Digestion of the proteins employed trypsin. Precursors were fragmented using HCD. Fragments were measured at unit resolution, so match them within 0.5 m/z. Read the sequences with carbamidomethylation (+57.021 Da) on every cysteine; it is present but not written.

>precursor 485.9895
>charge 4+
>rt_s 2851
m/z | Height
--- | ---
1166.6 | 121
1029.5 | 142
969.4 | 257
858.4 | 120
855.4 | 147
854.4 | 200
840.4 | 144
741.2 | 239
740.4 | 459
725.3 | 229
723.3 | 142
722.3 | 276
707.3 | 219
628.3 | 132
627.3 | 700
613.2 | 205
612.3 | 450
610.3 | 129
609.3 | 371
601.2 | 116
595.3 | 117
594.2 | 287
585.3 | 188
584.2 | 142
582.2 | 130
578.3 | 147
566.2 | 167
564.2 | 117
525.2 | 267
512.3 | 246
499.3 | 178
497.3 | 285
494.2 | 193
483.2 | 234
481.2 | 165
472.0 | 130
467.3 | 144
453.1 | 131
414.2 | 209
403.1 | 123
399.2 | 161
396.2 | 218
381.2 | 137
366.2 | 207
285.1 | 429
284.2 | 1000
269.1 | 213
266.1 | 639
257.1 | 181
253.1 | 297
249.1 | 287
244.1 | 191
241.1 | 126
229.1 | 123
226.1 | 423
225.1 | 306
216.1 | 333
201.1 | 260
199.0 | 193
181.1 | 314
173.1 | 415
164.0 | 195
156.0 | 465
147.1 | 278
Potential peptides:
1. SQEFHSLEDKLDLDHK 99%
Mods: none | Intensity explained: 39% | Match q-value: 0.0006 | Peptide ends: one end was not made by the enzyme
Annotated peaks: 284.2: y2, 627.3: y5, 266.1: y2-18, 740.4: y6, 173.1: b3^2, 609.3: y5-18, 216.1: b2, 147.1: y1, 722.3: y6-18, 512.3: y4, 741.2: y6 13C, 725.3: y12^2, 494.2: y4-18, 199.0: b2-17, 399.2: y3, 381.2: y3-18, 628.3: y5 13C, 601.2: b10^2 or a5